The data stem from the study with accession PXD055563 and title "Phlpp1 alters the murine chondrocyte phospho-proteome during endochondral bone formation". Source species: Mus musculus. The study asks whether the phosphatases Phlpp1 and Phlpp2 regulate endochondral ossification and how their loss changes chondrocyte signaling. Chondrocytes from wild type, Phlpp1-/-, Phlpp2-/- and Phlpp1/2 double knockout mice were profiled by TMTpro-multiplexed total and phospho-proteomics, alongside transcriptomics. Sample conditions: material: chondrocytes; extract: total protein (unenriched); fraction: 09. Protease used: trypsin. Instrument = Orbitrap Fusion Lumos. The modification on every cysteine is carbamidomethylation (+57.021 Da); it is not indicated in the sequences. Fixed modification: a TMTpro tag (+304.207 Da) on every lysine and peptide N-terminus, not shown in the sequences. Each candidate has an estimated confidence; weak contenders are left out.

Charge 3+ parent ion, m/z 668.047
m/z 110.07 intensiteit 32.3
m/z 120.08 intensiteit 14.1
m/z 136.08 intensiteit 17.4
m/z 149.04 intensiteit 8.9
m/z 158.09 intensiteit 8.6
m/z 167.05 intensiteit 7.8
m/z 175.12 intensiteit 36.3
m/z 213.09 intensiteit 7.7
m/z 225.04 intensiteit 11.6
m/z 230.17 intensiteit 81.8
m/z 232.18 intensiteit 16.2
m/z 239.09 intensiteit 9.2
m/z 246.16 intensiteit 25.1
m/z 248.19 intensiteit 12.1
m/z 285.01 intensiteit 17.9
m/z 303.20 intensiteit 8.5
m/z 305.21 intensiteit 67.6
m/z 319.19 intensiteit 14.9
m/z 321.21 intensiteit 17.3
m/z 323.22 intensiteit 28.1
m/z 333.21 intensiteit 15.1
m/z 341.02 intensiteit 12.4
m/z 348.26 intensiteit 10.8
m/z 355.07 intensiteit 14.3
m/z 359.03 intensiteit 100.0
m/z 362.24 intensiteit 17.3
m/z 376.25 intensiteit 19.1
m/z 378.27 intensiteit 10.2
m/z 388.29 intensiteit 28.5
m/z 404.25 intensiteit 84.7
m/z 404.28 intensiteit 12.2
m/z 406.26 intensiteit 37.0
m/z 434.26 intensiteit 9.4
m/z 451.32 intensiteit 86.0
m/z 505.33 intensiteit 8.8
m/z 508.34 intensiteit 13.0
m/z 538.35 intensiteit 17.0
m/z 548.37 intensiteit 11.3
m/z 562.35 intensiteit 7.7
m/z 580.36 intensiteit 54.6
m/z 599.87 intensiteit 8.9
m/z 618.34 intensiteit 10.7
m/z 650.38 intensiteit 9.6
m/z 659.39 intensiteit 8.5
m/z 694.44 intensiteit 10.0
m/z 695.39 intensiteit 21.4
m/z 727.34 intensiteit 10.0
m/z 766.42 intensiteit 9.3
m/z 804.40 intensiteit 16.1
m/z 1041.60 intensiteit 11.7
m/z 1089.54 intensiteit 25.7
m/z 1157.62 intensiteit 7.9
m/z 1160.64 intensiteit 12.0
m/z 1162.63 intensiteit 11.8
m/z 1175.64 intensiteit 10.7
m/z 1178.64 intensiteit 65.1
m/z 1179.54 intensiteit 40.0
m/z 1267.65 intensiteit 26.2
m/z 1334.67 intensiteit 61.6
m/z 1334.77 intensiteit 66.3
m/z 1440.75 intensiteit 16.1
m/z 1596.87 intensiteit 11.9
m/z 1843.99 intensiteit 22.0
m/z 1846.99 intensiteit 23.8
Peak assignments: 305.21 tag ion, 378.27 a1, 406.26 b1, 451.32 y1, 562.35 y2-H2O, 580.36 y2, 599.87 y5 2+, 618.34 b3, 695.39 y3, 766.42 y4, 804.40 b5, 1596.87 y9
Assignment: TPDADKAN[Deamidated]EK
Confidence in the match: 99%
Chemical formula: C68[13C]21H147N15[15N]6O29
Share of listed intensity explained: 22%
Backbone bonds with an ion: 7 of 9
Source protein: Heat shock protein 105 kDa (Hsph1, Q61699)